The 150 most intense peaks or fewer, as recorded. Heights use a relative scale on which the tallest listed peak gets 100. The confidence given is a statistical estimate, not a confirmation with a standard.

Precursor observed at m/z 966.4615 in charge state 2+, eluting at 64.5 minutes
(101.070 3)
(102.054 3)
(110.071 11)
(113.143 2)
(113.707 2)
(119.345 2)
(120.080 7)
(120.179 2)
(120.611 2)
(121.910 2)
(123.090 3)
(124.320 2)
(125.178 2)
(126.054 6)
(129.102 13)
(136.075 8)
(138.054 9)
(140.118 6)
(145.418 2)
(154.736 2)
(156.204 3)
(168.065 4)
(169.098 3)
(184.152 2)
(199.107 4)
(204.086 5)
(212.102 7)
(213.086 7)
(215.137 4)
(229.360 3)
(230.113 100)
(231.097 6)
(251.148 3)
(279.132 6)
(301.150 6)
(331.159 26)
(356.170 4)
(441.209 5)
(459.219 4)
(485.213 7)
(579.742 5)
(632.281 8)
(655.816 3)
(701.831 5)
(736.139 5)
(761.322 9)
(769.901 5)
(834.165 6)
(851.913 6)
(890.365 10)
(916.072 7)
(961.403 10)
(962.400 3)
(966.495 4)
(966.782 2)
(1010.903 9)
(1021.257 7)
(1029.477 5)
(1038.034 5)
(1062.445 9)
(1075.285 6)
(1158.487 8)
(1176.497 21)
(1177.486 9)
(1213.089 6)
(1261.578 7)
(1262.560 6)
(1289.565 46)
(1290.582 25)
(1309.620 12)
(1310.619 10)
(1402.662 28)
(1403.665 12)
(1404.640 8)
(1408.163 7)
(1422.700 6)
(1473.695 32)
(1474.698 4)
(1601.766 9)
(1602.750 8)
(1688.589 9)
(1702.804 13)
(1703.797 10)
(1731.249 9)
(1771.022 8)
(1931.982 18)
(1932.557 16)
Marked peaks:
ion	m/z
y2	230.113
y3	331.159
y4	459.219
b3	356.170
b4	485.213
b5	632.281
b6	761.322
b7	890.365
b8	961.403
b9	1062.445
b10	1176.497
b11	1289.565
b12	1402.662
b12 2+	701.831
b13	1473.695
b14	1601.766
b15	1702.804
b15 2+	851.913
y2-H2O	212.102
y2-NH3	213.086
y4-H2O	441.209
b10-H2O	1158.487
b10-H2O 2+	579.742
a11	1261.578
internal TP	199.107
internal AQT	301.150
Q immonium	101.070
E immonium	102.054
H immonium	110.071
F immonium	120.080
b8 isotope	962.400
b12 isotope	1403.665
b13 isotope	1474.698
b15 isotope	1703.797
Ranking:
1) AFHEFEEATNLLAQTPN - confident
Modified residues: none
Mass error: +1.2 ppm
Matched intensity: 58%
Cleavages seen: 13 of 16
Protein: Protein YIPF (YIPF2, A7MB97)
Location: 8-24
Organism: Bos taurus
Order taken from the database: A1-H3, P16-N17

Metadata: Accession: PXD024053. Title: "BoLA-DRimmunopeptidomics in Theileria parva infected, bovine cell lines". The material is from Bos taurus. Keep in mind that nobody digested this sample with a protease before measuring it.